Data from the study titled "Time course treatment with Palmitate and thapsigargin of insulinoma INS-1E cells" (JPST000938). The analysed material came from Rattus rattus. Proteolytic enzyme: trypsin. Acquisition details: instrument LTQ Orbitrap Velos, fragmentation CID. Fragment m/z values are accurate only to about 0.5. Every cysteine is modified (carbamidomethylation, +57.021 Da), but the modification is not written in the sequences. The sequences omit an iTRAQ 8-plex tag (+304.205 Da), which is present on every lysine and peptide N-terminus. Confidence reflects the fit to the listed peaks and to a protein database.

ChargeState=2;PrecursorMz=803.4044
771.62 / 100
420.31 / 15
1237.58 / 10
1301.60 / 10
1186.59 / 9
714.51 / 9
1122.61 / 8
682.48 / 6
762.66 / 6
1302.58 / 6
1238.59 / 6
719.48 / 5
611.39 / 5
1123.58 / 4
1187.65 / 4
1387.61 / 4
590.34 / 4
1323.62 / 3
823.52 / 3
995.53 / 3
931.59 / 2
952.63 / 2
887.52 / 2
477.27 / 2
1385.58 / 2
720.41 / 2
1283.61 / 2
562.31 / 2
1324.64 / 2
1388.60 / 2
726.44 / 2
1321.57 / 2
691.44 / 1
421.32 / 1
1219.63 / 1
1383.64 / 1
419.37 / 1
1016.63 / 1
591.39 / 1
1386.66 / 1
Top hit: DGLEM(+15.99)EKC (confidence 99%)
Modifications: oxidation on M5
Chemical formula: C52[13C]14H112N16[15N]2O23S2
Calculated monoisotopic mass: 1604.8000 Da
Mass error: -3.6 ppm
Bond coverage: 6 of 7
Measured neutral mass: 1604.794 Da
Order not shown by the fragments: M5-E6
Fragment matches:
771.62 / 100 = ?
420.31 / 15 = b1+
1237.58 / 10 = ?
1301.60 / 10 = ?
1186.59 / 9 = y7+
714.51 / 9 = b7++
1122.61 / 8 = ?
682.48 / 6 = ?
762.66 / 6 = ?
1302.58 / 6 = ?
1238.59 / 6 = ?
719.48 / 5 = b4+
611.39 / 5 = y2+
1123.58 / 4 = ?
1187.65 / 4 = y7+ 13C
1387.61 / 4 = ?
590.34 / 4 = b3+
1323.62 / 3 = ?
823.52 / 3 = ?
995.53 / 3 = b6+
931.59 / 2 = ?
952.63 / 2 = ?
887.52 / 2 = y4+
477.27 / 2 = b2+
1385.58 / 2 = ?
720.41 / 2 = b4+ 13C
1283.61 / 2 = ?
562.31 / 2 = ?
1324.64 / 2 = ?
1388.60 / 2 = ?
726.44 / 2 = ?
1321.57 / 2 = ?
691.44 / 1 = ?
421.32 / 1 = b1+ 13C
1219.63 / 1 = ?
1383.64 / 1 = ?
419.37 / 1 = ?
1016.63 / 1 = ?
591.39 / 1 = b3+ 13C
1386.66 / 1 = ?